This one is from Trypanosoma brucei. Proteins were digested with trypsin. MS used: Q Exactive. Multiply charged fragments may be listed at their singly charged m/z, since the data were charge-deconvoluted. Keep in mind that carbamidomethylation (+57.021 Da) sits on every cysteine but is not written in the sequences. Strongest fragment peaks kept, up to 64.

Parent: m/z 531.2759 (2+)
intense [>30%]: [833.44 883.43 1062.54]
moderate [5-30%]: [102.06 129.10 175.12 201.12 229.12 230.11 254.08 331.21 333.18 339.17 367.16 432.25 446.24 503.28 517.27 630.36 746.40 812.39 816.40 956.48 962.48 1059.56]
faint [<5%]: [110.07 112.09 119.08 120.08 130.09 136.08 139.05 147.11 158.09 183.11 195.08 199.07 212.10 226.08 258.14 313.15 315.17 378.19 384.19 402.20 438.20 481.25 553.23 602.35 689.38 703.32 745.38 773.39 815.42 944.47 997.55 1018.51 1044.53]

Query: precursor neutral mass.
The calculation (m/z − 1.00728) × 2 returns 1060.537 Da.

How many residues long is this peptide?
11 residues long.

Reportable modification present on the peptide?
The answer is no.

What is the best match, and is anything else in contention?
1) VESGSVAVGEK | confident

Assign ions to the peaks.
102.06 [imm E], 129.10 [y(1)-H2O], 130.09 [y(1)-NH3], 147.11 [y(1)], 201.12 [a(2)], 229.12 [b(2)], 258.14 [y(2)-H2O], 315.17 [y(3)-H2O], 333.18 [y(3)], 432.25 [y(4)], 503.28 [y(5)], 602.35 [y(6)], 689.38 [y(7)], 815.42 [y(9)-H2O], 833.44 [y(9)], 944.47 [y(10)-H2O], 962.48 [y(10)]

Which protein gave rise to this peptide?
Eukaryotic release factor 3, putative (Tb11.02.4030, Q385F3), residues 511 to 521.

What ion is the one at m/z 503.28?
That's y(5) at m/z 503.28, in other words the last 5 residues (AVGEK), charge 1+.

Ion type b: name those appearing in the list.
b2.

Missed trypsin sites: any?
None.